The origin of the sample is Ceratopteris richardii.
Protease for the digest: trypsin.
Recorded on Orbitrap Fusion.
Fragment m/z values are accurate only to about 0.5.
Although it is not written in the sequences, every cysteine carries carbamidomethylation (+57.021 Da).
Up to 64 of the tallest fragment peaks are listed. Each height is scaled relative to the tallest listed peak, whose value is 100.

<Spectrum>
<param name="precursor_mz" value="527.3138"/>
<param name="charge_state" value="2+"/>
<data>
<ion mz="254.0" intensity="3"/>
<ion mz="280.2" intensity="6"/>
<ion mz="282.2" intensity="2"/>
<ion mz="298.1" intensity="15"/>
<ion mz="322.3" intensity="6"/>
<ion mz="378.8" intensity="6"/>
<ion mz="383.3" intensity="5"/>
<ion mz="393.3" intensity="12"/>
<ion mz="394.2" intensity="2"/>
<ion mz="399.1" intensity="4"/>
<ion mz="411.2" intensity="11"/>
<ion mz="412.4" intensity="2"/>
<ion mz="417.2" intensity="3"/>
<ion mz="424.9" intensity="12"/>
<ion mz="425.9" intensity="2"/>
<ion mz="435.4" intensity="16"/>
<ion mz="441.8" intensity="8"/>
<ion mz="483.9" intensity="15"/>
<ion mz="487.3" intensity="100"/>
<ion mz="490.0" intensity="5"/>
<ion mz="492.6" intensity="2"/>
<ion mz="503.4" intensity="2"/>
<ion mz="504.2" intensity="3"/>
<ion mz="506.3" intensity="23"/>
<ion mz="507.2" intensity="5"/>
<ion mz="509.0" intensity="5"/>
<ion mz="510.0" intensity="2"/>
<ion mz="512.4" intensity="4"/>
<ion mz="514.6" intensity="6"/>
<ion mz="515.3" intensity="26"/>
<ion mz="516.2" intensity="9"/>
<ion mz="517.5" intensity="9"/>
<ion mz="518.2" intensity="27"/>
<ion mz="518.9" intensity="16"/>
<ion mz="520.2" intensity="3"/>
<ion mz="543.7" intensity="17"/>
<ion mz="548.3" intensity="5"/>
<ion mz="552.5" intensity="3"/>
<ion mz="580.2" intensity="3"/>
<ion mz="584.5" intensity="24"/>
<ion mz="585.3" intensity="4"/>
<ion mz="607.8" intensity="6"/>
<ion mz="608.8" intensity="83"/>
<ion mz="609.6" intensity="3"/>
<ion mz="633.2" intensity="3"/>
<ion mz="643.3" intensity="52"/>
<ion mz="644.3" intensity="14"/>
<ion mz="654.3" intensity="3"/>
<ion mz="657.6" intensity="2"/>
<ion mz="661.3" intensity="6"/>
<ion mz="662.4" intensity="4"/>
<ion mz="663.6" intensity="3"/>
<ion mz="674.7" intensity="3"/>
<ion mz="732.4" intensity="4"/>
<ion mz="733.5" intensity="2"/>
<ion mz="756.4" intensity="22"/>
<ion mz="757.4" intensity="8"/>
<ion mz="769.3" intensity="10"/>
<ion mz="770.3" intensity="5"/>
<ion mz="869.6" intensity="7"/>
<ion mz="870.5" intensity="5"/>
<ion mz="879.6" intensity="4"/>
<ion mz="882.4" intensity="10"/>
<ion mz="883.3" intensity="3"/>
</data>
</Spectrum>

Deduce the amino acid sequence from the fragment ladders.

Precursor (2+) at m/z 527.3138: neutral mass 1052.613 Da.

Start at 19.018 (water plus a proton) and follow the y series from the C-terminus:
y? 393.3: +374.3 = a gap, not read here
y? 506.3: +113.0 = L/I
y? 643.3: +137.0 = H
y? 756.4: +113.1 = L/I
y? 869.6: +113.2 = L/I
From the last y ion up to MH+: 184.0 = a gap that fits A + L/I, or P + S (order open)

The b ions, taken from the N-terminus, build up from a proton (1.007):
b? 298.1: +297.1 = a gap that fits C(+57.02) + H (order open)
b? 411.2: +113.1 = L/I
b? 548.3: +137.1 = H
b? 661.3: +113.0 = L/I
b? 732.4: +71.1 = A
b? 879.6: +147.2 = F
How far from the last b ion to MH+ minus water? 156.0 = R

Putting the steps together: [gap 184.0]LLHLAFR. This is not a full sequence. I and L are not distinguished.

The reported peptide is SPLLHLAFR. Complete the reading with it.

SP accounts for the 184.0 gap (calc. 184.085).
Whole peptide: calculated 1052.613 Da, measured 1052.613.

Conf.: 99%
Assigned peaks: 393.3 y3 | 506.3 y4 | 643.3 y5 | 756.4 y6 | 869.6 y7 | 435.4 y7++ | 483.9 y8++ | 298.1 b3 | 411.2 b4 | 548.3 b5 | 661.3 b6 | 732.4 b7 | 879.6 b8 | 280.2 b3-H2O | 518.2 parent-H2O++ | 394.2 y3 iso1 | 412.4 b4 iso1 | 507.2 y4 iso1 | 644.3 y5 iso1 | 757.4 y6 iso1